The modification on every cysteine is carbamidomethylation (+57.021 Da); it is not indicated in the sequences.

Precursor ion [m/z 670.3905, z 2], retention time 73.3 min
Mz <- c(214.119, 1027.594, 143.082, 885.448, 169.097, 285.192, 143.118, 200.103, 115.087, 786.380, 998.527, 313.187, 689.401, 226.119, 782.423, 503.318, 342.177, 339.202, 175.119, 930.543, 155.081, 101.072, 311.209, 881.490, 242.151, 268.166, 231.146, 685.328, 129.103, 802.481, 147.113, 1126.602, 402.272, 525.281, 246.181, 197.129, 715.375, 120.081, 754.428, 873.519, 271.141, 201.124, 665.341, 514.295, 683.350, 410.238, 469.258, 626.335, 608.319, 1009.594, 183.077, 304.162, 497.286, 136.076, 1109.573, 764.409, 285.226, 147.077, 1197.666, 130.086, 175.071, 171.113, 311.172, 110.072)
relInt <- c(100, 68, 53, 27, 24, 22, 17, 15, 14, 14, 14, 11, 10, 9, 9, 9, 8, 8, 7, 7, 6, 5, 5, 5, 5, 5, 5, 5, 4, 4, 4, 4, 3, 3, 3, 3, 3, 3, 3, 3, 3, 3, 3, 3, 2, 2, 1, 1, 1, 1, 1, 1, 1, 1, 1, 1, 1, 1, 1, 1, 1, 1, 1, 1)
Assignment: AAAVPGALWTGVVK
Posterior probability: 50%
Also possible: AAAVPGAIWTGVVK, 50%
The sequence fits with Ile and with Leu.
Assigned peaks for the first candidate: 115.087 a2 | 129.103 y1-H2O | 130.086 y1-NH3 | 143.082 b2 | 143.118 internal AV-CO | 147.113 y1 | 155.081 internal PG | 171.113 internal AV | 197.129 internal VP | 214.119 b3 | 226.119 internal PGA | 242.151 internal AAV | 246.181 y2 | 268.166 internal AVP | 285.192 a4 | 313.187 b4 | 339.202 internal AAVP | 402.272 y4 | 410.238 b5 | 503.318 y5 | 514.295 y10^2 | 525.281 internal PGALW | 689.401 y6 | 802.481 y7 | 873.519 y8 | 930.543 y9 | 1027.594 y10

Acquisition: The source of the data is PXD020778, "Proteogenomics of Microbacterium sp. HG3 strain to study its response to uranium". Source organism: Microbacterium sp. Sample conditions: strain: HG3. Digest: trypsin. Acquisition was done on Q Exactive HF.